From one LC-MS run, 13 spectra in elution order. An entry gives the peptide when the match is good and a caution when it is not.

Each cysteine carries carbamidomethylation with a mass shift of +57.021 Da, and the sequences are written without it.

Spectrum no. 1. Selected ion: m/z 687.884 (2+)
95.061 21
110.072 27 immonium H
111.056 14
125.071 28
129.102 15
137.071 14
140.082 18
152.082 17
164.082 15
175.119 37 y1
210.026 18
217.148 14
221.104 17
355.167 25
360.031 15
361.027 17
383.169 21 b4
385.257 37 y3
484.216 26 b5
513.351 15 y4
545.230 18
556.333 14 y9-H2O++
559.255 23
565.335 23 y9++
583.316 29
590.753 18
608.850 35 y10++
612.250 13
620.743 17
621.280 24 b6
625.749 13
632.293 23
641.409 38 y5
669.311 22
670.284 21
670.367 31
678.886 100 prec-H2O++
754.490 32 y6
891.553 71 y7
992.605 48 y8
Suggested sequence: SASHTHIQKPLR
Chance of being right: 99%
Next best: none close
Molecular formula: C59H99N21O17
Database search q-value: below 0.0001
From protein: Unconventional myosin-VIIb (Myo7b, Q99MZ6)
Residues the ladder does not order: S1-A2, P10-L11

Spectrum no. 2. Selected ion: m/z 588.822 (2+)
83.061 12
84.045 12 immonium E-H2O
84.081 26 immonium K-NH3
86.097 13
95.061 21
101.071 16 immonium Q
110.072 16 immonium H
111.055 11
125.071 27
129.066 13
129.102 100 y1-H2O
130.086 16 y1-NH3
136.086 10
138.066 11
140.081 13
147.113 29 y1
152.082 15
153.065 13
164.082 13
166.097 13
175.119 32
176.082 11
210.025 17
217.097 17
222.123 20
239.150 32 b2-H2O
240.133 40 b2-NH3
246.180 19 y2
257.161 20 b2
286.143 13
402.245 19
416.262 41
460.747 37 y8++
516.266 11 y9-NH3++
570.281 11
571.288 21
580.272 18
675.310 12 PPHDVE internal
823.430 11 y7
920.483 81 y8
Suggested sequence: KQPPHDVEVK
Chance of being right: 90%
Next best: none close
Molecular formula: C52H85N15O16
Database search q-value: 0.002
From protein: Unconventional myosin-VIIb (Myo7b, Q99MZ6)
Residues the ladder does not order: K1-Q2, P4-E8

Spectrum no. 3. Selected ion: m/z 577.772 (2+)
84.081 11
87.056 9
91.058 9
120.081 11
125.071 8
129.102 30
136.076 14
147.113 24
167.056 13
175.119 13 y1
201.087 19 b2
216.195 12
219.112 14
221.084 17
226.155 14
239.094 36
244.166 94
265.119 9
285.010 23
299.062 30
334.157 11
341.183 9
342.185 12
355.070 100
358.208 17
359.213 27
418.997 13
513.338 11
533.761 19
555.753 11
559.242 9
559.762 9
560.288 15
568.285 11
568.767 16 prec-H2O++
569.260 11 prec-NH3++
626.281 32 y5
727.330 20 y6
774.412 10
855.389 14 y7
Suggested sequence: EAVQTPCGHR
Chance of being right: 99%
Next best: none close
Molecular formula: C46H75N17O16S
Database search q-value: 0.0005
From protein: TNF receptor-associated factor 6 (Traf6, P70196)
Residues the ladder does not order: E1-A2, P6-H9

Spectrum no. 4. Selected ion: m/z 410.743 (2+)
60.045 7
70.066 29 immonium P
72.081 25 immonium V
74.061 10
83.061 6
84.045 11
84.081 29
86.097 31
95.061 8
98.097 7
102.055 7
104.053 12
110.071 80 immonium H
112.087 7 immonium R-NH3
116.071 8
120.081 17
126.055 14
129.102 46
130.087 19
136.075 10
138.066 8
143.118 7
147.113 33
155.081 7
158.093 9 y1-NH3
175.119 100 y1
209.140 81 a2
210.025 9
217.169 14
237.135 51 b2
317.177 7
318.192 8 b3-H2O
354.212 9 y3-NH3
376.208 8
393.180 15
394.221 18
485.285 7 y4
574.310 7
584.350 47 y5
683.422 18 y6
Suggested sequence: HVVNPVR
Chance of being right: 98%
Next best: none close
Molecular formula: C36H61N13O9
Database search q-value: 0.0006
From protein: Cathepsin O (Ctso, Q8BM88)
Residues the ladder does not order: N4-V6

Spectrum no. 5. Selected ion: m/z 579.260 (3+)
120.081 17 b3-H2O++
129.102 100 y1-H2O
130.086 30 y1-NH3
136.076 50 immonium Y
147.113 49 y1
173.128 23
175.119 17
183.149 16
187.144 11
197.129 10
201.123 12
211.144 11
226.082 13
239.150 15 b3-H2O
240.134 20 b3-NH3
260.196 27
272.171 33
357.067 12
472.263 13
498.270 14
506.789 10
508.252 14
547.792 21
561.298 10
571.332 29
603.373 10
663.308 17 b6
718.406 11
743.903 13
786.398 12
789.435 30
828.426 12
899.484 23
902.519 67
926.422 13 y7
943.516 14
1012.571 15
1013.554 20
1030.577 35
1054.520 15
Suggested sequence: KAGYQDM[Oxidation]PEYENFK
Chance of being right: 60%
Next best: other (40%)
Probable second peptide in the scan: KQLADETLLK (2+), giving y2 260.196, y5 603.373, b7 786.398, y7 789.435, b8 899.484, y8 902.519, b9 1012.571, y9 1030.577

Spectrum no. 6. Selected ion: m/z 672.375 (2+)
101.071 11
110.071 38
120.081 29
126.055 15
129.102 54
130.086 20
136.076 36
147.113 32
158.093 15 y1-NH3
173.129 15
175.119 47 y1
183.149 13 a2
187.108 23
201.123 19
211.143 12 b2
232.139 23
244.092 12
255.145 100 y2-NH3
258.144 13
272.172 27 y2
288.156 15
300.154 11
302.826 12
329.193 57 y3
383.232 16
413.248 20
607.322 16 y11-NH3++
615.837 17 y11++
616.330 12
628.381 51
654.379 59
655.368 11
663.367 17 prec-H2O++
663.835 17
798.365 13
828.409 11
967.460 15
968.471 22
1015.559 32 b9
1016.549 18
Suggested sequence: LPPLPPREDGPR
Chance of being right: 90%
Next best: none close
Molecular formula: C60H98N18O17
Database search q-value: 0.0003
From protein: Protein CREG1 (Creg1, O88668)
Residues the ladder does not order: P3-D9

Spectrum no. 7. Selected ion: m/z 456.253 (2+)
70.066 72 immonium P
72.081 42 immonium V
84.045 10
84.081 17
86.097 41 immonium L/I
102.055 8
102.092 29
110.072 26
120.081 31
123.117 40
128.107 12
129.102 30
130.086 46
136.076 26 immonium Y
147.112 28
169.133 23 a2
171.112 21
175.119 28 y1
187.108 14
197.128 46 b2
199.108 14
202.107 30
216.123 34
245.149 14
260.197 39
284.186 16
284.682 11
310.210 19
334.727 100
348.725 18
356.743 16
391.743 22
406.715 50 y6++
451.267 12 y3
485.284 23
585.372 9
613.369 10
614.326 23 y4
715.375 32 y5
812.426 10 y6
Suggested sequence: VPTYLYR
Chance of being right: 99%
Next best: none close
Molecular formula: C44H66N10O11
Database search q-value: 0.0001
From protein: Caspase-7 (Casp7, P97864)
Residues the ladder does not order: L5-Y6

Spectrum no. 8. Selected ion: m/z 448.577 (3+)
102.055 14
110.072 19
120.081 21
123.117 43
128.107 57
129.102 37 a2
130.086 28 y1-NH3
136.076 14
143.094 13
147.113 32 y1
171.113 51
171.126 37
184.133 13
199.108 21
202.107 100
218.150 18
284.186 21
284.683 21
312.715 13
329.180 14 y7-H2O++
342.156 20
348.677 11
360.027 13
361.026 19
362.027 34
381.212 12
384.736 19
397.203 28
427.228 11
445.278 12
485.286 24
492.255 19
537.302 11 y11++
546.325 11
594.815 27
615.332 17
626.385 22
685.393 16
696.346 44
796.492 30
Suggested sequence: GVNPTSIDSGVIGK
Chance of being right: 60%
Next best: ERLCKYIYAK (15%); other (25%)
Different peptides fit this precursor.

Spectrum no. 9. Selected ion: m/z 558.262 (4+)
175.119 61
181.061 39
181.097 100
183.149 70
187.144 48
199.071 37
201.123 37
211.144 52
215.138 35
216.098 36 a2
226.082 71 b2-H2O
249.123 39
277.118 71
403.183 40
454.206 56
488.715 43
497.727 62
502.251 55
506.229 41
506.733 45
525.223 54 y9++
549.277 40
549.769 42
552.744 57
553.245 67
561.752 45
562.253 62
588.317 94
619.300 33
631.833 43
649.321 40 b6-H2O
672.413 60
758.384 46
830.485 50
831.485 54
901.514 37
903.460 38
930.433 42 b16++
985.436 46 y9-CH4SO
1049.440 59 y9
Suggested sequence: ENPLVNYTHLPTAM[Oxidation]M[Oxidation]DHSK
Chance of being right: 60%
Next best: other (40%)

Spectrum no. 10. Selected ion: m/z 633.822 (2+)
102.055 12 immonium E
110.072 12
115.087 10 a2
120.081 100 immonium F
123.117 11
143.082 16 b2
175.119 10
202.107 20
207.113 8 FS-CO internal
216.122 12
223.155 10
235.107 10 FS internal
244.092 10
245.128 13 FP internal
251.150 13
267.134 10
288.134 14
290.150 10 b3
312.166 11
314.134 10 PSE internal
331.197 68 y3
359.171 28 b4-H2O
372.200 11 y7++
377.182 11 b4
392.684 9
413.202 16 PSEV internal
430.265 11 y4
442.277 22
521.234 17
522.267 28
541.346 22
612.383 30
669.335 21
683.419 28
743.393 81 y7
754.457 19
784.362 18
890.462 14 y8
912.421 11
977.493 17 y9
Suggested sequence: AAFSFPSEVPSK
Chance of being right: 99%
Next best: none close
Molecular formula: C59H87N13O18
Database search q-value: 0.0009
From protein: Lactase/phlorizin hydrolase (Lct, F8VPT3)
Residues the ladder does not order: P6-E8, P10-K12

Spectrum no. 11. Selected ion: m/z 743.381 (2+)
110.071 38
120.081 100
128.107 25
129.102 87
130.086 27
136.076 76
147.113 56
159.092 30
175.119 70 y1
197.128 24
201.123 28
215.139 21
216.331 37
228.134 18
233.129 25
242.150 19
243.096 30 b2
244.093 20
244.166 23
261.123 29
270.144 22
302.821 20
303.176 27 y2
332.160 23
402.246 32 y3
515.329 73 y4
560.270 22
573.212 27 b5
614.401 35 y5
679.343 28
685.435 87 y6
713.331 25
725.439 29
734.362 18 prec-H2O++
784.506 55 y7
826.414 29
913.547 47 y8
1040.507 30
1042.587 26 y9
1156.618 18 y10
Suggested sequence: [Acetyl]-AESNEEVAVLVQR
Chance of being right: 99%
Next best: none close
Molecular formula: C62H104N18O24
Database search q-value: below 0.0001
From protein: Protein prenyltransferase alpha subunit repeat containing 1 (Ptar1, A0A494B9V8)
Residues the ladder does not order: A1-E2

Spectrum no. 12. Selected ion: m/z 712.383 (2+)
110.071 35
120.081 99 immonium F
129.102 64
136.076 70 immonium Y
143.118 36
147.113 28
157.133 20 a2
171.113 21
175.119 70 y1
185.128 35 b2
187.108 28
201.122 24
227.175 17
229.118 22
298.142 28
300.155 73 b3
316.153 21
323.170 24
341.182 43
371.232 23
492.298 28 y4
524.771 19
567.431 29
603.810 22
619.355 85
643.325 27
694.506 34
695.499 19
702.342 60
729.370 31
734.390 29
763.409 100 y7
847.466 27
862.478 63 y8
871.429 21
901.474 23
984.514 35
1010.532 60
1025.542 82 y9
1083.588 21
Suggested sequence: LADVYVGVDVFAR
Chance of being right: 99%
Next best: none close
Molecular formula: C66H102N16O19
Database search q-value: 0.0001
From protein: Cytosolic endo-beta-N-acetylglucosaminidase (Engase, Q8BX80)
Residues the ladder does not order: L1-A2, G7-D9, V10-A12

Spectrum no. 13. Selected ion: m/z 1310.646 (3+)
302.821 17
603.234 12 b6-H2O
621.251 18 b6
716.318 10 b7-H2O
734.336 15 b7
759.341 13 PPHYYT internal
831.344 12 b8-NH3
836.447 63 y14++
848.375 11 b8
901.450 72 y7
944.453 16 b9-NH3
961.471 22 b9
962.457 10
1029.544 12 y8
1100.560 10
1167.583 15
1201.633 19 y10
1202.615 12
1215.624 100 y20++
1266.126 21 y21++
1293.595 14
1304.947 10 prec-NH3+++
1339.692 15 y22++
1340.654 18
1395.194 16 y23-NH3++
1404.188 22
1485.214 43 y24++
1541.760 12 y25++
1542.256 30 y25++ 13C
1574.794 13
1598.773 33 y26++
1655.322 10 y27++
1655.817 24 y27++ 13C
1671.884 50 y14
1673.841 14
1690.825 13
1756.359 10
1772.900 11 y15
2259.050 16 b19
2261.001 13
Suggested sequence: GFDTEALNIYQFTPPHYYTPPYLTAKPEVTYHR
Chance of being right: 90%
Next best: none close
Molecular formula: C186H261N43O52
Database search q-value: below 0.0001
From protein: [Pyruvate dehydrogenase [acetyl-transferring]]-phosphatase 2, mitochondrial (Pdp2, Q504M2)
Residues the ladder does not order: G1-A6, Y10-Q11, P14-Y18, P20-L23, T24-A25, P27-R33

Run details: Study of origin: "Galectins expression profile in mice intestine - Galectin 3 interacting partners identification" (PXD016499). Source organism: Mus musculus. The sample: strain: C57BL/6; material: jejunum enterocytes. The protease used was trypsin. How were the ions fragmented? By HCD.